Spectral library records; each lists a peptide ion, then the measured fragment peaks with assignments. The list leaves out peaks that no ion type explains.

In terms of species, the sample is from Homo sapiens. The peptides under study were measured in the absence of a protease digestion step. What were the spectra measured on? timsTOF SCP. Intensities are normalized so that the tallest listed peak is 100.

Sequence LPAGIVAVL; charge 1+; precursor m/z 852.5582
- 226.121 (2%) <PAG internal>
- 270.184 (4%) <GIV internal>
- 282.183 (2%) <b3>
- 284.193 (3%) <y3-H2O>
- 311.212 (4%) <a4>
- 339.204 (25%) <b4>
- 383.265 (3%) <y4-H2O>
- 424.294 (13%) <a5>
- 438.271 (21%) <PAGIV internal>
- 452.286 (35%) <b5>
- 509.309 (30%) <PAGIVA internal>
- 551.356 (53%) <b6>
- 594.398 (14%) <a7>
- 622.391 (92%) <b7>
- 693.470 (8%) <a8>
- 721.461 (100%) <b8>
- 739.474 (9%) <y8>
Probability: 90%
Alternatives: IPQLVGIL 5%

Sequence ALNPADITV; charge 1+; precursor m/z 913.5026
- 284.126 (14%) <PAD internal>
- 299.174 (13%) <b3>
- 397.215 (11%) <PADI internal>
- 398.165 (22%) <NPAD internal>
- 450.242 (8%) <b5-NH3>
- 467.253 (18%) <b5>
- 498.256 (27%) <PADIT internal>
- 582.292 (99%) <b6>
- 597.332 (13%) <y6-H2O>
- 615.336 (100%) <y6>
- 678.351 (18%) <b7-NH3>
- 695.369 (65%) <b7>
- 712.349 (16%) <y7-NH3>
- 729.377 (33%) <y7>
- 779.397 (15%) <b8-NH3>
- 796.423 (23%) <b8>
- 895.481 (11%) <parent-H2O>
- 896.454 (51%) <parent-NH3>
Probability: 99%

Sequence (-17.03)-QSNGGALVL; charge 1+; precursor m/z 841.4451
- 370.139 (7%) <b4>
- 399.163 (5%) <a5>
- 409.154 (2%) <b5-H2O>
- 410.132 (3%) <b5-NH3>
- 427.160 (31%) <b5>
- 470.206 (4%) <a6>
- 480.184 (2%) <b6-H2O>
- 481.170 (4%) <b6-NH3>
- 498.196 (100%) <b6>
- 593.269 (2%) <b7-H2O>
- 594.255 (4%) <b7-NH3>
- 611.280 (71%) <b7>
- 682.346 (4%) <a8>
- 692.340 (1%) <b8-H2O>
- 710.349 (23%) <b8>
Probability: 99%

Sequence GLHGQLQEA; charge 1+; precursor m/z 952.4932
- 329.147 (14%) <y3-H2O>
- 347.158 (14%) <y3>
- 427.230 (21%) <GQLQ internal>
- 465.257 (20%) <a5>
- 476.231 (14%) <b5-NH3>
- 493.261 (25%) <b5>
- 606.334 (87%) <b6>
- 645.320 (18%) <y6>
- 734.395 (39%) <b7>
- 782.373 (100%) <y7>
- 835.451 (13%) <a8>
- 846.427 (34%) <b8-NH3>
- 863.444 (21%) <b8>
Probability: 99%

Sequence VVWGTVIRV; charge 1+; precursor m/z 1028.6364
- 442.250 (11%) <b4>
- 444.218 (17%) <VWGT internal>
- 469.316 (22%) <y4-NH3>
- 486.335 (14%) <y4>
- 515.302 (7%) <a5>
- 543.297 (9%) <b5>
- 587.384 (6%) <y5>
- 614.366 (13%) <a6>
- 642.360 (33%) <b6>
- 644.407 (16%) <y6>
- 755.451 (6%) <b7>
- 813.467 (6%) <y7-NH3>
- 883.554 (8%) <a8>
- 911.546 (13%) <b8>
- 929.559 (100%) <y8>
- 1011.616 (35%) <parent-NH3>
Probability: 99%